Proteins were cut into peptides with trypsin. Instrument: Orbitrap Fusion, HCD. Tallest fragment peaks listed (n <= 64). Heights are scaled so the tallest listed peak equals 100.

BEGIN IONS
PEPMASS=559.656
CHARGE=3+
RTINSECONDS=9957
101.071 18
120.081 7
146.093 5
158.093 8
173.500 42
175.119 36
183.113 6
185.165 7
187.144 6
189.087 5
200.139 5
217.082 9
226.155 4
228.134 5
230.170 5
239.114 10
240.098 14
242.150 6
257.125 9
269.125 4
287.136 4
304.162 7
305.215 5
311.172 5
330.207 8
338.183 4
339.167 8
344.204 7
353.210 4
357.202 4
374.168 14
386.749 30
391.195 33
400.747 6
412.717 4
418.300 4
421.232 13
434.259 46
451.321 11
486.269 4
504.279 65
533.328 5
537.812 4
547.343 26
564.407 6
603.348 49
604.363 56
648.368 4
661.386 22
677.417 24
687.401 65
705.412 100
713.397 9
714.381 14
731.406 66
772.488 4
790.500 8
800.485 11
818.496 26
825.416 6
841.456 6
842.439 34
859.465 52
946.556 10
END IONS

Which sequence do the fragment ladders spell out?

Since the precursor at m/z 559.656 has charge 3+, its neutral mass is 1675.946 Da.

y series, read from the C-terminus, beginning at water plus a proton (19.018):
y1 175.119: +156.101 = R
y2 304.162: +129.043 = E
y3 391.195: +87.033 = S
y4 504.279: +113.084 = L/I
y5 603.348: +99.069 = V
y6 731.406: +128.058 = Q
y7 859.465: +128.059 = Q
From the final y ion to the full peptide (MH+): 817.49 = a stretch that the mass alone does not identify

From a start of one proton (1.007), the b ions read from the N-terminal end:
b1 434.259: +433.252 = E with the terminal +304.21
b2 547.343: +113.084 = L/I
b3 604.363: +57.020 = G
b4 705.412: +101.049 = T
b5 818.496: +113.084 = L/I
b6 946.556: +128.060 = Q

(tmtpro)-ELGTIQQVISER is the matched peptide, and its calculated mass is 1675.943 Da. Note that the steps do not separate L from I.

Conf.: 99%
Ion assignments: b4 = 705.412; y6 = 731.406; b4-H2O = 687.401; y4 = 504.279; b3 = 604.363; y7 = 859.465; y5 = 603.348; b1 = 434.259; y1 = 175.119; y7-NH3 = 842.439; y3 = 391.195; b2 = 547.343; b5 = 818.496; a4 = 677.417; Q immonium = 101.071; y6-NH3 = 714.381; y3-NH3 = 374.168; y7-H2O++ = 421.232; b5-H2O = 800.485; b6 = 946.556; int SE = 217.082; y6-H2O = 713.397; int QQ = 257.125; y1-NH3 = 158.093; a5 = 790.500; y2 = 304.162; int IQ = 242.150; y7-H2O = 841.456; tag ion = 305.215; int QV = 228.134; int QV-CO = 200.139; int SE-CO = 189.087; y4-H2O = 486.269; y2-NH3 = 287.136; y6-H2O++ = 357.202